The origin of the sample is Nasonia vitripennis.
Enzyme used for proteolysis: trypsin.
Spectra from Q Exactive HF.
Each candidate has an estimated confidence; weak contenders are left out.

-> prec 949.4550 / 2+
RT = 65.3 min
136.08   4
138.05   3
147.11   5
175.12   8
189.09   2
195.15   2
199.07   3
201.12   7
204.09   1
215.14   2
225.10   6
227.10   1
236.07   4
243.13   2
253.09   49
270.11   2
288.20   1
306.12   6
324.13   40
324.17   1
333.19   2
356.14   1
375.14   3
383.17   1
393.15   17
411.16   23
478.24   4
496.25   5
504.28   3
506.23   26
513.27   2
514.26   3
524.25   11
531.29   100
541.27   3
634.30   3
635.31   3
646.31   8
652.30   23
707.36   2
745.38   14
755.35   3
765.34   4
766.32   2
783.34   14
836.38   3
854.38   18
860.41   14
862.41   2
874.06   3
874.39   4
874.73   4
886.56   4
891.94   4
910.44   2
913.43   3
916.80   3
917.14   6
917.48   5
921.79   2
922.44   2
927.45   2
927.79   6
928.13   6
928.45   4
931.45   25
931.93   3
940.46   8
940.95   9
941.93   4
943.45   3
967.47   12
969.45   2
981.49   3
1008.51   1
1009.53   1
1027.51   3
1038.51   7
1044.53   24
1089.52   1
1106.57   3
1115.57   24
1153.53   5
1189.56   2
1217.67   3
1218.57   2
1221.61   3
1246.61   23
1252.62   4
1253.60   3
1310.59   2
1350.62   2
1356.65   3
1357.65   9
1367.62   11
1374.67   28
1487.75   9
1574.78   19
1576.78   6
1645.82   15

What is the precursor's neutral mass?
The m/z less the proton mass (1.00728), all multiplied by 2, is 1896.895 Da.

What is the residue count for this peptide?
Residues: 18.

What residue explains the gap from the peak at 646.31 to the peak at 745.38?
Measured gap 99.07 versus residue mass 99.07: a match to valine (V).

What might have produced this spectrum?
* DHASIQMALADVDPTTGR | confident, 99%

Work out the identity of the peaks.
| m/z | ion |
|---|---|
| 531.29 | y5 |
| 253.09 | b2 |
| 324.13 | b3 |
| 1374.67 | y13 |
| 506.23 | b5-H2O |
| 931.45 | y9 |
| 1115.57 | y11 |
| 1044.53 | y10 |
| 652.30 | b6 |
| 1246.61 | y12 |
| 411.16 | b4 |
| 1574.78 | y15 |
| 854.38 | b8 |
| 393.15 | b4-H2O |
| 1645.82 | y16 |
| 783.34 | b7 |
| 745.38 | y7 |
| 860.41 | y8 |
| 967.47 | b9 |
| 1367.62 | b13 |
| 524.25 | b5 |
| 1487.75 | y14 |
| 1357.65 | y13-NH3 |
| 940.95 | prec-NH3++ |
| 646.31 | y6 |
| 175.12 | y1 |
| 201.12 | SI internal |
| 1038.51 | b10 |
| 306.12 | b3-H2O |
| 225.10 | a2 |
| 1153.53 | b11 |
| 496.25 | a5 |
| 891.94 | y17++ |
| 514.26 | y5-NH3 |
| 634.30 | b6-H2O |
| 755.35 | a7 |
| 1027.51 | y10-NH3 |
| 1356.65 | y13-H2O |
| 913.43 | y9-H2O |
| 862.41 | b17++ |
| 513.27 | y5-H2O |
| 766.32 | b7-NH3 |
| 333.19 | y3 |
| 383.17 | a4 |

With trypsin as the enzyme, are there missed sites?
Missed cleavages: none.

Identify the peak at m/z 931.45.
m/z 931.45 represents y9, namely the last 9 residues (ADVDPTTGR), charge 1+.

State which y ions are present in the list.
y1, y3, y5, y6, y7, y8, y9, y10, y11, y12, y13, y14, y15, y16 and y17.

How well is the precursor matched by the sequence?
The m/z should be 949.4573 in theory, so the error is -2.4 ppm.